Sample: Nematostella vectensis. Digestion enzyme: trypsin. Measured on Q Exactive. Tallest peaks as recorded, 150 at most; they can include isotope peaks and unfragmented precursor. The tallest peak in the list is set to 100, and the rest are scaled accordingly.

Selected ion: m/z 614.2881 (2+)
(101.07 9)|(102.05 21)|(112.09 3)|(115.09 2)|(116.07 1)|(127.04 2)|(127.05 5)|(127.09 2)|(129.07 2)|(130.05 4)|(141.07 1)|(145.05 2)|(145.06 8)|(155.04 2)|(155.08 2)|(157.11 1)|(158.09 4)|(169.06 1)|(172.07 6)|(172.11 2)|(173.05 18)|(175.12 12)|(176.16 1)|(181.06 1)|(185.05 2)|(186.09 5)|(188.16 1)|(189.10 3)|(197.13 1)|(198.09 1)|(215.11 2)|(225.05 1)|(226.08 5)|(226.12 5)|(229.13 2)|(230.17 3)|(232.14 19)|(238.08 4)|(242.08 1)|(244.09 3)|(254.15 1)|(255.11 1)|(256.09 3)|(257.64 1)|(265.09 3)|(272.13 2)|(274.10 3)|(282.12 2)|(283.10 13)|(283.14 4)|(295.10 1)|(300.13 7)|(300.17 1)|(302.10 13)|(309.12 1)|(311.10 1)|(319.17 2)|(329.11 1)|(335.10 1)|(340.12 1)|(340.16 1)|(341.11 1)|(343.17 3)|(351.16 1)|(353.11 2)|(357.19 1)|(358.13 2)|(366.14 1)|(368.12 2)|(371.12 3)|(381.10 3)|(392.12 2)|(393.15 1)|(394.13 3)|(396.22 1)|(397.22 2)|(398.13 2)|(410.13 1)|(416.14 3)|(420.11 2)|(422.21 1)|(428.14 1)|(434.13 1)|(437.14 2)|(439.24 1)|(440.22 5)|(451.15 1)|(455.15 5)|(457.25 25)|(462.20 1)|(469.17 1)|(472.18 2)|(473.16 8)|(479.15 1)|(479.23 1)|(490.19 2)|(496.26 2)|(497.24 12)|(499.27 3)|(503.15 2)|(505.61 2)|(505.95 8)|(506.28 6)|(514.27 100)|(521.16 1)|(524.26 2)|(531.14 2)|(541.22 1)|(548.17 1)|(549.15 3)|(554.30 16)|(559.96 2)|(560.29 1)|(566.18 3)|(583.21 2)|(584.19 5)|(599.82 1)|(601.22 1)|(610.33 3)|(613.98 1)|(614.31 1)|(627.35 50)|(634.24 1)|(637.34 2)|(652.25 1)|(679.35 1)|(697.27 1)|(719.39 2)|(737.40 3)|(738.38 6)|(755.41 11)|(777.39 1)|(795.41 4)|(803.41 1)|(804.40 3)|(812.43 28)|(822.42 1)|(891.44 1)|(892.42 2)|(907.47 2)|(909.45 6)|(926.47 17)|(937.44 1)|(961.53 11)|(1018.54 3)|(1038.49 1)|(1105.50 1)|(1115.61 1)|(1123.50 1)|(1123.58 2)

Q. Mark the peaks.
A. y1 +R (175.12), y2 +G (232.14), y4 +PQ (457.25), y5 +G (514.27), y6 +I (627.35), y7 +Q (755.41), y8 +G (812.43), y9 +N (926.47), b2 +DG (173.05), b3 +E (302.10), b4 +N (416.14), b5 +G (473.16), b6 +Q (601.22), y1-H2O (157.11), y1-NH3 (158.09), y2-NH3 (215.11), y3-NH3 (343.17), y4-H2O (439.24), y4-NH3 (440.22), y5-NH3 (497.24), y6-NH3 (610.33), y7-NH3 (738.38), y8-NH3 (795.41), y9-NH3 (909.45), y10-NH3 (1038.49), b2-H2O (155.04), b4-H2O (398.13), b5-H2O (455.15), b6-H2O (583.21), b6-NH3 (584.19), b7-NH3 (697.27), a2 (145.06), a3 (274.10), int. GP-CO (127.09), int. GP (155.08), int. NG (172.07), int. GQ (186.09), int. EN-H2O (226.08), int. PQ (226.12), int. EN (244.09), int. GPQ (283.14), int. NGQ (300.13), int. GPQG (340.16), int. GENG (358.13), int. QIGP (396.22), imm(Q) (101.07), imm(E) (102.05), imm(R-NH3) (112.09)

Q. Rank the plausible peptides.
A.
  DGENGQIGPQGR | 99%

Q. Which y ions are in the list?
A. y1, y2, y4, y5, y6, y7, y8 and y9.

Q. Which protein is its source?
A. Fibrillar collagen NC1 domain-containing protein (NEMVEDRAFT_v1g205652, A7S288), residues 511 to 522.